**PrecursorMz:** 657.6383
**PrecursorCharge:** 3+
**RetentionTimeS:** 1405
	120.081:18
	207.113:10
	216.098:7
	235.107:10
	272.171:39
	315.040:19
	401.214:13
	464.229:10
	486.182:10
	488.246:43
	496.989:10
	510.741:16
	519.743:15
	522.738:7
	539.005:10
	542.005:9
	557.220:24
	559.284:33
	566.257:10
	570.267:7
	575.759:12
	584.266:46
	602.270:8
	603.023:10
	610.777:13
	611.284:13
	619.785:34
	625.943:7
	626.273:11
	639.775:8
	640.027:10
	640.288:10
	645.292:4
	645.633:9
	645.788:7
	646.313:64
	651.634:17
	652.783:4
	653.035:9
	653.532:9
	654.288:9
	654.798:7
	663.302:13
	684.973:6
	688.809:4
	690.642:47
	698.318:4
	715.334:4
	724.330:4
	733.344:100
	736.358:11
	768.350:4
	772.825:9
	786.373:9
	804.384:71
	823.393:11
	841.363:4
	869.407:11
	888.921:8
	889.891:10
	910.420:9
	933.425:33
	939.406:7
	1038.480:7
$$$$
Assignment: FSGKQSTSSQEASSASEPR
Probability: 99%
Alternatives: none
Modified residues: none
Elemental formula: C79H127N25O34
Matched intensity: 67%
Protein: Protein cordon-bleu (COBL, O75128)
Protein positions: 995-1013
Protein's organism: Homo sapiens
Precursor neutral mass: 1969.893 Da
Order taken from the database: F1-S2, G3-T7, P18-R19
Fragment ions: 120.081: immonium F | 207.113: a2 | 216.098: internal QS | 235.107: b2 | 272.171: y2 | 401.214: y3 | 488.246: y4 | 510.741: b10-H2O 2+ | 519.743: b10 2+ | 522.738: y10-NH3 2+ | 559.284: y5 | 575.759: b11-NH3 2+ | 584.266: b11 2+ | 610.777: b12-H2O 2+ | 619.785: b12 2+ | 646.313: y6 | 651.634: p-H2O 3+ | 654.288: b13-H2O 2+ | 663.302: b13 2+ | 715.334: y7-H2O | 733.344: y7 | 736.358: b7 | 786.373: y8-H2O | 804.384: y8 | 823.393: b8 | 841.363: b17-H2O 2+ | 889.891: b18-H2O 2+ | 910.420: b9 | 933.425: y9 | 1038.480: b10

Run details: The specimen is from Homo sapiens. Peptides were fragmented with HCD.